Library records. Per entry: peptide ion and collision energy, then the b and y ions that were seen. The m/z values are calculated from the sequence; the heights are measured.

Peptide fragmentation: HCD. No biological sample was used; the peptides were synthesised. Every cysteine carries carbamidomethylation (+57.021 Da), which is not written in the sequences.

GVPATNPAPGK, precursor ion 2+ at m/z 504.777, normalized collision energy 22
<peaks>
157.0972/0.02 b2;
301.1870/0.03 y3;
426.7323/1.00 y9^2+;
469.2769/0.01 y5;
684.3675/0.02 y7;
852.4574/0.07 y9
</peaks>

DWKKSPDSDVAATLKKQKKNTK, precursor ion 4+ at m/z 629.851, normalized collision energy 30
<peaks>
147.1128/0.21 y1;
248.1605/0.07 y2;
302.1135/0.17 b2;
362.2034/0.10 y3;
371.6978/0.10 b6^2+;
429.2112/0.21 b7^2+;
429.9417/0.02 y11^3+;
430.2085/0.02 b3;
437.7771/0.10 y7^2+;
453.6208/0.10 y12^3+;
472.7273/0.17 b8^2+;
486.6436/0.05 y13^3+;
490.2984/0.10 y4;
501.8246/0.05 y8^2+;
530.2407/0.43 b9^2+;
558.3035/0.05 b4;
558.3666/0.05 y9^2+;
579.7749/0.17 b10^2+;
590.9843/0.02 b16^3+;
608.8904/0.24 y10^2+;
615.2935/0.10 b11^2+;
618.3933/0.05 y5;
624.6898/0.10 y17^3+;
644.4090/0.52 y11^2+;
645.3355/0.10 b5;
653.7005/0.05 y18^3+;
679.9276/1.00 y12^2+;
696.3988/0.12 y19^3+;
701.3359/0.05 b13^2+;
719.0672/0.02 b19^3+;
729.4617/0.29 y13^2+;
739.0971/0.31 y20^3+;
746.4519/0.12 y6;
786.9752/0.17 y14^2+;
830.4912/0.21 y15^2+;
857.4152/0.07 b7;
874.5469/0.12 y7;
888.0047/0.05 y16^2+;
936.5311/0.05 y17^2+;
944.4472/0.02 b8;
980.0471/0.07 y18^2+;
1002.6418/0.05 y8;
1059.4741/0.05 b9
</peaks>

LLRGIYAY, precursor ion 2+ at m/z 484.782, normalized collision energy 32
<peaks>
182.0812/1.00 y1;
253.1183/0.23 y2;
383.2765/0.07 b3;
440.2980/0.04 b4;
553.3820/0.30 b5;
716.4454/0.73 b6;
742.3882/0.07 y6;
787.4825/0.69 b7;
855.4723/0.04 y7
</peaks>

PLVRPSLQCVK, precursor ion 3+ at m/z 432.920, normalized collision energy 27
<peaks>
147.1128/0.10 y1;
211.1441/0.38 b2;
233.6604/0.01 b4^2+;
246.1812/0.03 y2;
310.2125/0.08 b3;
406.2119/0.03 y3;
446.2742/0.05 b8^2+;
494.2738/0.05 y8^2+;
526.2895/0.03 b9^2+;
534.2704/0.02 y4;
543.8080/0.78 y9^2+;
600.3501/1.00 y10^2+;
763.4825/0.01 b7;
831.4393/0.05 y7
</peaks>

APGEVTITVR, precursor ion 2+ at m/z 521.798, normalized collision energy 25
<peaks>
169.0972/0.11 b2;
175.1190/0.03 y1;
226.1186/0.03 b3;
355.1612/0.11 b4;
375.2350/0.05 y3;
454.2296/0.07 b5;
486.2797/1.00 y9^2+;
488.3191/0.05 y4;
589.3668/0.23 y5;
688.4352/0.19 y6;
817.4778/0.04 y7;
874.4993/0.27 y8;
971.5520/0.02 y9
</peaks>